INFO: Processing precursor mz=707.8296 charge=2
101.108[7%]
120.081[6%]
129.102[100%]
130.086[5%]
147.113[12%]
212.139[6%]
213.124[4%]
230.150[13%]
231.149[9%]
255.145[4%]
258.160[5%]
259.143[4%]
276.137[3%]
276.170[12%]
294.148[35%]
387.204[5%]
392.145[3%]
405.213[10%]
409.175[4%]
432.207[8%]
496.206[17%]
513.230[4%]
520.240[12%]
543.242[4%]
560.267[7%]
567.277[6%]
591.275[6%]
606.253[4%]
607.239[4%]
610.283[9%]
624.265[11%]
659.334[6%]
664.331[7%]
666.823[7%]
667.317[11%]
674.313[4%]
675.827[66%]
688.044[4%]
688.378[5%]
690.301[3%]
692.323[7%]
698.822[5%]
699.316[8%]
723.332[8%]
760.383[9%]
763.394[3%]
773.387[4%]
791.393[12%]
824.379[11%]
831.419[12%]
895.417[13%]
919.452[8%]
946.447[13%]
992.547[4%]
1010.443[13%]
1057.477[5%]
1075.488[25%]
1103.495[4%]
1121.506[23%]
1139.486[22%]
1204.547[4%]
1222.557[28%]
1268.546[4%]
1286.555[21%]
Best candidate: KFEDATVQSDM(+15.99)K
Confidence: 99%
Calculated monoisotopic mass: 1413.6446 Da | Precursor error: +0.0 ppm | Matched intensity: 88% | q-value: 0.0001 | Taxon: Homo sapiens | Neutral mass: 1413.645 Da | Order not shown by the fragments: none
Peak assignments: a1 = 101.108, immonium F = 120.081, y1-18 = 129.102, y1-17 = 130.086, y1 = 147.113, y2-64 = 230.150, b2-18 = 258.160, b2-17 = 259.143, y2-18 = 276.137, b2 = 276.170, y2 = 294.148, b3-18 = 387.204, y3-17 = 392.145, b3 = 405.213, y3 = 409.175, y4-64 = 432.207, y4 = 496.206, b4 = 520.240, y5-64 = 560.267, b5 = 591.275, y5-18 = 606.253, y5-17 = 607.239, y5 = 624.265, y6-64 = 659.334, a6 = 664.331, b6-18 = 674.313, p-64^2+ = 675.827, b6 = 692.323, p-18^2+ = 698.822, p-17^2+ = 699.316, y6 = 723.332, y7-64 = 760.383, a7 = 763.394, b7-18 = 773.387, b7 = 791.393, y7 = 824.379, y8-64 = 831.419, y8 = 895.417, b8 = 919.452, y9-64 = 946.447, y9 = 1010.443, y10-64 = 1075.488, b10-18 = 1103.495, b10 = 1121.506, y10 = 1139.486, b11-64 = 1204.547, y11-64 = 1222.557, b11 = 1268.546, y11 = 1286.555

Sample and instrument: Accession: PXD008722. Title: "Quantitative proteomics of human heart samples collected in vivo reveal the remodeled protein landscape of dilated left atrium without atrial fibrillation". Origin (species): Homo sapiens. Experimental condition: material: right atrium biopsy; clinical group: mitral valve regurgitation; fraction: 8. Enzyme used for proteolysis: trypsin. Mass spectrometer: Q Exactive. Fragmentation method: HCD.